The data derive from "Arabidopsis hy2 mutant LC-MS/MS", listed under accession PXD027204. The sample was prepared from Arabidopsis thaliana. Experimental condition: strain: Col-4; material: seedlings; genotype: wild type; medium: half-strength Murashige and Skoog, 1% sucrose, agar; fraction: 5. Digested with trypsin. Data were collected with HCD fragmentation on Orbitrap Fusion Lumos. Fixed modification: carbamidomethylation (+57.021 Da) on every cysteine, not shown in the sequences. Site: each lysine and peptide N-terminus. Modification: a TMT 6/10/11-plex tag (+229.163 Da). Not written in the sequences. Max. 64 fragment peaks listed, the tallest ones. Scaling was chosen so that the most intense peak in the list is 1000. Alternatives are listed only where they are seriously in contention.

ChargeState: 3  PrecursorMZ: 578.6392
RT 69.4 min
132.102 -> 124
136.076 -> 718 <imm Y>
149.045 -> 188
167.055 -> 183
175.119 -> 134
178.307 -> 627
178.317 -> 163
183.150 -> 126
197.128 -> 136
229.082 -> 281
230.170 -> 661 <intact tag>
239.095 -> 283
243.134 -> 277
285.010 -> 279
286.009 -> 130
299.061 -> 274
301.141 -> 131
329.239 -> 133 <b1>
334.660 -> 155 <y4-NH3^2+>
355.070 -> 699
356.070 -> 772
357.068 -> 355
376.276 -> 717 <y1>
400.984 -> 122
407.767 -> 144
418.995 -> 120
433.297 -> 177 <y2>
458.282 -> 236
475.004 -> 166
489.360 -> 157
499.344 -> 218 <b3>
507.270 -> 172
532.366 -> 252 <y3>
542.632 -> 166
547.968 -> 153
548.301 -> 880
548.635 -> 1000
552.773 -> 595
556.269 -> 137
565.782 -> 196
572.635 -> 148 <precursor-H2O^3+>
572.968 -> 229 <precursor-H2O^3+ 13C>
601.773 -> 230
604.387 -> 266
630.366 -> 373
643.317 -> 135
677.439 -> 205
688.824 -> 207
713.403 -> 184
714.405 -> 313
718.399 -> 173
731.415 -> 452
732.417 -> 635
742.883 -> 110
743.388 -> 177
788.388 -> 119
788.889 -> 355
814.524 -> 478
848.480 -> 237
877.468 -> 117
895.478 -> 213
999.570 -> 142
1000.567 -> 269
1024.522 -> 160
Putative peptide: VAVICGYGDVGK, carrying a calcium ion in place of two protons (+37.947 Da) at an undetermined site
Confidence: 30%
Could also be: other - 70%
Observed mass: 1732.896 Da